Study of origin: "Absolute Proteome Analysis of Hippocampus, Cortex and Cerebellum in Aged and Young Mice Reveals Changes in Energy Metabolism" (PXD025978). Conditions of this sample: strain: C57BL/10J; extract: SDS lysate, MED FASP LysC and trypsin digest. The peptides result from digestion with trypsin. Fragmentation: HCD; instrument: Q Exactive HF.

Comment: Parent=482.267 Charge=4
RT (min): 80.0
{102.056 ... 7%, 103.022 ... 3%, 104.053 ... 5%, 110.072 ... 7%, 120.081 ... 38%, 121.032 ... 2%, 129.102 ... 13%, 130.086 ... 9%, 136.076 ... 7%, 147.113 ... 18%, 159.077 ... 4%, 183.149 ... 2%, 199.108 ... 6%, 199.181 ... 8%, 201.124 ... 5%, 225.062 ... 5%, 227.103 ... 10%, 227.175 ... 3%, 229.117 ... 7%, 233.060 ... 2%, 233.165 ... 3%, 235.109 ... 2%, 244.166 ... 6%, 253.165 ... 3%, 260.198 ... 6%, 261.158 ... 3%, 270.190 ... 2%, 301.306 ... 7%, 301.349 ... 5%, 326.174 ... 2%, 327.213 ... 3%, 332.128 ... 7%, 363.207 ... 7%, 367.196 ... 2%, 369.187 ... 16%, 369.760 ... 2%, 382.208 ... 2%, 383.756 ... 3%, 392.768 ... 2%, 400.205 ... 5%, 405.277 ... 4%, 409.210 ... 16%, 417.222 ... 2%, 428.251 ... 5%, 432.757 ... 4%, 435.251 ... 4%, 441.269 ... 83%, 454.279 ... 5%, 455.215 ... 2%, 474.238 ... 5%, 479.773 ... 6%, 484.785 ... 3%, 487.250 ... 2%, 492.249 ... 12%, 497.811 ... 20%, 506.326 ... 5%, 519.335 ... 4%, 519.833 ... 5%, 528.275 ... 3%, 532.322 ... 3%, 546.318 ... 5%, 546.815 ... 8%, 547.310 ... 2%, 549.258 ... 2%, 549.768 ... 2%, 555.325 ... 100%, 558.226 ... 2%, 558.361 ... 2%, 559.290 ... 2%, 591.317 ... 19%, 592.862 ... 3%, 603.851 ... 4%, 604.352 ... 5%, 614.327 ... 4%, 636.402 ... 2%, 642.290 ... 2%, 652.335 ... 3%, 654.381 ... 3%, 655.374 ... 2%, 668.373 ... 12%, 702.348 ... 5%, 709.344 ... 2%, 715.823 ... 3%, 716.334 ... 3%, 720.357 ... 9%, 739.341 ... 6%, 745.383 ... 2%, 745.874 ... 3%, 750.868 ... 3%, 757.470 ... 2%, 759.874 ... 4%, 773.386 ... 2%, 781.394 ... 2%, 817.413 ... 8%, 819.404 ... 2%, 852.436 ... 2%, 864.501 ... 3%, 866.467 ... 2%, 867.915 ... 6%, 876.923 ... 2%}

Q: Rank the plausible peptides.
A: RVRQLLDLDPEVECLK
How sure: very high

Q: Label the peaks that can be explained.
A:
555.325,b9++
441.269,b7++
120.081,b2-NH3++
497.811,b8++
591.317,y5
147.113,y1
409.210,y7++
129.102,y1-H2O
668.373,b11++
492.249,y4
227.103,internal PE
130.086,y1-NH3
720.357,y6
817.413,y7
546.815,b9-NH3++
199.181,internal LL-CO
229.117,internal LD
332.128,internal VEC
363.207,y3
102.056,Imm-E
260.198,y2
199.108,internal PE-CO
702.348,y6-H2O
201.124,internal LD-CO
546.318,b9-H2O++
604.352,b10++ M+1
400.205,y7-H2O++
474.238,y4-H2O
432.757,b7-NH3++
603.851,b10++
383.756,b6++
327.213,b5++
864.501,b7-NH3
227.175,internal LL
455.215,internal LDPE
326.174,internal LDP
233.060,internal EC
558.226,internal PEVEC

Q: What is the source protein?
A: Golgi phosphoprotein 3 (Golph3, Q9CRA5), residues 267 to 282.

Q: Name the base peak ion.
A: That's b9++ at m/z 555.325, in other words the first 9 residues (RVRQLLDLD), charge 2+.

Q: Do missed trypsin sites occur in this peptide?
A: The peptide has 2, after R1 and R3.